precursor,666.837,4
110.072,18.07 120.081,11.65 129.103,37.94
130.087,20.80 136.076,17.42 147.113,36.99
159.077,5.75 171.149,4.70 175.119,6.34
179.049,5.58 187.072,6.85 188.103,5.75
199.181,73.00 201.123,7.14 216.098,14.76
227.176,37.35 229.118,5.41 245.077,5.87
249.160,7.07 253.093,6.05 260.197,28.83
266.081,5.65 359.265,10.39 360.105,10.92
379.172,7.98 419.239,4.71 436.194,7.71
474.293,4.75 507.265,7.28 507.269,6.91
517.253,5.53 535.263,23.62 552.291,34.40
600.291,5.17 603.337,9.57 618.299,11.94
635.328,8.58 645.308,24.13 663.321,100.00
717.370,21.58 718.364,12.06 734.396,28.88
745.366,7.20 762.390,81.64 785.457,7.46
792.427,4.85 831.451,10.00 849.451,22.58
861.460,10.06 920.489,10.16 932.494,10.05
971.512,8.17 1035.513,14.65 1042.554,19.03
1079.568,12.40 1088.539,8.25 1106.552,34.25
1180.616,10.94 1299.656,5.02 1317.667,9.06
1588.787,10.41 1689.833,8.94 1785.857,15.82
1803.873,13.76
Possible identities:
  SGPHGVQVVNTGVDHTFTLDEDVLK: 0.99
Calculated monoisotopic mass: 2663.3191 Da
Matched intensity: 67%
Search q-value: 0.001
From protein: Atlastin isoform X1 (LOC118275451, A0A9R0DDF6)
Organism: Spodoptera frugiperda
Measured neutral mass: 2663.319 Da
Order not shown by the fragments: S1-H4, G12-D14
Peak identities:
* 663.321 = b7+
* 762.390 = b8+
* 129.103 = y1-H2O+
* 147.113 = y1+
* 1106.552 = y20-NH3++
* 734.396 = a8+
* 260.197 = y2+
* 645.308 = b7-H2O+
* 535.263 = b6+
* 130.087 = y1-NH3+
* 110.072 = H immonium
* 1785.857 = y16-H2O+
* 216.098 = int NT
* 1803.873 = y16+
* 1079.568 = y9+
* 718.364 = y6+
* 120.081 = F immonium
* 1180.616 = y10+
* 360.105 = int DED
* 1588.787 = y14+
* 359.265 = y3+
* 861.460 = b9+
* 932.494 = y8+
* 831.451 = y7+
* 603.337 = y5+
* 1317.667 = y11+
* 1689.833 = y15+
* 635.328 = a7+
* 379.172 = b4+
* 436.194 = b5+
* 745.366 = b8-NH3+
* 201.123 = int LD-CO
* 507.269 = a6+
* 253.093 = int DH
* 245.077 = int DE
* 159.077 = int TG
* 188.103 = int NT-CO
* 517.253 = b6-H2O+
* 229.118 = int LD
* 1299.656 = y11-H2O+
* 474.293 = y4+

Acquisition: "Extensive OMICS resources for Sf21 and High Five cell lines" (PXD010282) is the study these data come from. Organisms in this study: Spodoptera frugiperda and Trichoplusia ni. Proteogenomic resource study building genome assemblies and gene predictions for the insect cell lines Sf21 (Spodoptera frugiperda) and High Five (Trichoplusia ni). Deep proteomes of each cell line were acquired to validate predicted genes; there is no experimental treatment. Sample details: strain: Sf21; material: cells; extract: tryptic peptides, high pH reversed-phase prefractionated; method: MaxQuant Andromeda peak list, HCD FTMS. The protease used was trypsin. Peaks come from MaxQuant's processed lists, in which most multiply charged fragments are given as 1+.